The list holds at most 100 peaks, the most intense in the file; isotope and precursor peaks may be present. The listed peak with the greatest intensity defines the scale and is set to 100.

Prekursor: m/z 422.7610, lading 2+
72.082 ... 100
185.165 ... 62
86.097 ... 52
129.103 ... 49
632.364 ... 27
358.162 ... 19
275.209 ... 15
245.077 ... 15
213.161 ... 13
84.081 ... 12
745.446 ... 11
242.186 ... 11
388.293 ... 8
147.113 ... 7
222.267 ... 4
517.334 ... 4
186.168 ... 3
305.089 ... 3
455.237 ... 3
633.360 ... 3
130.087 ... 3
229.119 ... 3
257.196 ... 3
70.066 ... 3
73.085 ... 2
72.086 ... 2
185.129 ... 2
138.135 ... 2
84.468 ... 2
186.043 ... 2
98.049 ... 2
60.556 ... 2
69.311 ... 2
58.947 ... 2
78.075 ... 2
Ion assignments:
147.113 → y(1)
275.209 → y(2)
388.293 → y(3)
517.334 → y(4)
632.364 → y(5)
745.446 → y(6)
213.161 → b(2)
129.103 → y(1)-18
130.087 → y(1)-17
257.196 → y(2)-18
185.165 → a(2)
229.119 → internal-LD
242.186 → internal-LK
245.077 → internal-DE
358.162 → internal-LDE
72.082 → immonium V
84.081 → immonium K-17
86.097 → immonium L/I
73.085 → immonium V 13C
186.168 → a(2) 13C
Matches:
  VLDELKK (99%)
Modifications: none | Molecular formula: C38H69N9O12 | Precursor mass error: +1.0 ppm | Matched intensity: 92% | Backbone bonds with an ion: 6 of 6 | Source protein: Ribose-5-phosphate isomerase (SMACR_12866, A0A8S8ZPQ9) | Location: 273-279 | Protein's organism: Sordaria macrospora

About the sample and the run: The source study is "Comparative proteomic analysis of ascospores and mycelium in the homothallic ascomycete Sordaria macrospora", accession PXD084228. The sample material stems from Sordaria macrospora. Sample details: genotype: wild type; medium: SWG medium. Digestion of the proteins employed trypsin. Fragmentation: HCD; instrument: Q Exactive HF.